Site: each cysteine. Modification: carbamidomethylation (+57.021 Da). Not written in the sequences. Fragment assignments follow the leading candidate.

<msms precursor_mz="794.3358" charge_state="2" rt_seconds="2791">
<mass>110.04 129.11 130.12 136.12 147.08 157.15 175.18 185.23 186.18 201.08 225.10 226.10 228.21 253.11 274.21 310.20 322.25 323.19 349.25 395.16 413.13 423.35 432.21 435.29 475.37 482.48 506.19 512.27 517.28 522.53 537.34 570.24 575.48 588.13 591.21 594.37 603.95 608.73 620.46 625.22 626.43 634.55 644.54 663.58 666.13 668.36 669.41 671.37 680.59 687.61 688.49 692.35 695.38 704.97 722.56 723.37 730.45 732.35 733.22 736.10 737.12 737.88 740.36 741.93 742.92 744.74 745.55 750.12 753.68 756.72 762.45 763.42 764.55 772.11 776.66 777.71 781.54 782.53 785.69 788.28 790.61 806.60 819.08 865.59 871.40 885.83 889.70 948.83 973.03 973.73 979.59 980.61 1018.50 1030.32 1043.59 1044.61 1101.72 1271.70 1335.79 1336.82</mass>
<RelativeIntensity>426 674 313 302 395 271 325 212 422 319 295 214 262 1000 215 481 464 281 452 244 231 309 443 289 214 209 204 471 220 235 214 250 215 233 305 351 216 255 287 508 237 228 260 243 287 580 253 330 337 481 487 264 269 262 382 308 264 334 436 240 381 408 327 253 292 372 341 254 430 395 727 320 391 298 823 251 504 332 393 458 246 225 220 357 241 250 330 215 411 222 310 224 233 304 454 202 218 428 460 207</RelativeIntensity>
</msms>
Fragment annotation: y1 147.08, y3 349.25, y4 512.27, y5 625.22, y6 740.36, y8 1018.50, y11 1335.79, y11²⁺ 668.36, y12²⁺ 737.12, b2 253.11, b3 310.20, b4 423.35, b5 570.24, b6 733.22, b10²⁺ 620.46, y1-H2O 129.11, a2 225.10, a4 395.16, prec-H2O²⁺ 785.69, imm. H 110.04, imm. Y 136.12, y11 13C 1336.82
What it could be: {"DHGLM[+15.9949]YDDLYSDK": "99%"}
Chemical formula: C68H98N16O26S
Error: +0.7 ppm
Cleavages seen: 11 of 12
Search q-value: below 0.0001
Protein: Ubiquinol-cytochrome c reductase (TGME49_288750, A0A125YYJ5)
Position in protein: 71-83
Observed mass: 1586.657 Da
Residues whose order the peaks leave open: S11-D12

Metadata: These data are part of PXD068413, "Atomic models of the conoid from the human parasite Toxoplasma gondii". The sample was obtained from Toxoplasma gondii. Isolated conoid preparation run on 12% Bis-Tris SDS-PAGE, lanes cut into three sections and pooled, in-gel trypsin digestion; 2 h gradient on C18 CSH nanocolumn, Orbitrap Eclipse OT-IT-HCD. Protease: trypsin. Instrument = Orbitrap Eclipse. Fragment m/z values are accurate only to about 0.5.